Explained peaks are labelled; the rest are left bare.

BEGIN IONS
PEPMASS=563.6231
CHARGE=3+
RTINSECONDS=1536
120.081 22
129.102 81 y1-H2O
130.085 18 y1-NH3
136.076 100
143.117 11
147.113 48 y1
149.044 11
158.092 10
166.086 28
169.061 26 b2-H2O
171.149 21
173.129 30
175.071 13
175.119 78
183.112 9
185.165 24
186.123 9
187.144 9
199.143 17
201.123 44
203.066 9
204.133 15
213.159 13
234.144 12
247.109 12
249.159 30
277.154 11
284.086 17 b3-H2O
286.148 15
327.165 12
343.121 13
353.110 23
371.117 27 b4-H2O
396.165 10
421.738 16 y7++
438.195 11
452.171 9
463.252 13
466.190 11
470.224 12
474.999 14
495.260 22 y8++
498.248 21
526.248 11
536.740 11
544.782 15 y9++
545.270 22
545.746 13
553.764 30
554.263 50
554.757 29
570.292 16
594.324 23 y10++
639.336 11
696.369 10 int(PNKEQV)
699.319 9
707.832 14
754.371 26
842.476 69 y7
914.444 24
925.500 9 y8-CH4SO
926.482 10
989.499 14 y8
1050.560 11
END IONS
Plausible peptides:
  EGDSLVVM(ox)PNKEQVK	good
Elemental formula: C71H121N19O26S
Theoretical neutral mass: 1687.8451 Da
Error: +1.4 ppm
Explained intensity: 29%
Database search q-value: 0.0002
Precursor neutral mass: 1687.847 Da

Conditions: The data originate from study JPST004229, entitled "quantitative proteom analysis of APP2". The sample was sourced from Arabidopsis thaliana. Proteolysis: trypsin. For these measurements the instrument was Orbitrap Exploris 480 and fragmentation was done by HCD.